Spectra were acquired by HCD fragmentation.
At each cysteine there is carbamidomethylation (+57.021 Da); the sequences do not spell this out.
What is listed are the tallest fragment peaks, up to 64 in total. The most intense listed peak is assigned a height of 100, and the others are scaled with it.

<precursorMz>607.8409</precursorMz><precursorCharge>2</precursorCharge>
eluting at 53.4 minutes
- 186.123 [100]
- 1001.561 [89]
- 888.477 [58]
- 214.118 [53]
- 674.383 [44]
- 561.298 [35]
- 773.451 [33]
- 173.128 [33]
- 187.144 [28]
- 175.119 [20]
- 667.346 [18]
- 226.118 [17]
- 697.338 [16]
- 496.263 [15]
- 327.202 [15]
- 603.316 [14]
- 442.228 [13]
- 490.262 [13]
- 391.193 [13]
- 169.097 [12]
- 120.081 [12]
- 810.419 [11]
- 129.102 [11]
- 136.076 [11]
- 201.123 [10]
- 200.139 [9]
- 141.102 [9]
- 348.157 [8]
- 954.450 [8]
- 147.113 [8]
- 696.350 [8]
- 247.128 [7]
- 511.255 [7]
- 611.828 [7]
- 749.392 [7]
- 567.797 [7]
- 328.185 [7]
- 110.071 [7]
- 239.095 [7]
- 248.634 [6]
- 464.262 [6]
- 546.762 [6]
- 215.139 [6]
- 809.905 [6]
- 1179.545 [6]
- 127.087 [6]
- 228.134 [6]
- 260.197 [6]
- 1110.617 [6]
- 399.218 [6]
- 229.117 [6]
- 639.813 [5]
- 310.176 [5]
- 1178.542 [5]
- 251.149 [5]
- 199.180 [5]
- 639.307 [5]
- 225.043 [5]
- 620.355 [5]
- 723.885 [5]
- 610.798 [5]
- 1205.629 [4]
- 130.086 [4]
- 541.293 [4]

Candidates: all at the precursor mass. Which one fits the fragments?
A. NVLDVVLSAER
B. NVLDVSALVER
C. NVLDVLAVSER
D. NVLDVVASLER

Answer: C
Number of matched b and y ions: 9 for A, 9 for B, 12 for C and 9 for D.

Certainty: 0.99
Ions assigned:
m/z 186.123: a2
m/z 1001.561: y9
m/z 888.477: y8
m/z 214.118: b2
m/z 674.383: y6
m/z 561.298: y5
m/z 773.451: y7
m/z 175.119: y1
m/z 327.202: b3
m/z 442.228: b4
m/z 490.262: y4
m/z 391.193: y3
m/z 201.123: internal LD-CO
m/z 328.185: internal VLD
m/z 229.117: internal LD
m/z 310.176: b3-NH3
m/z 541.293: b5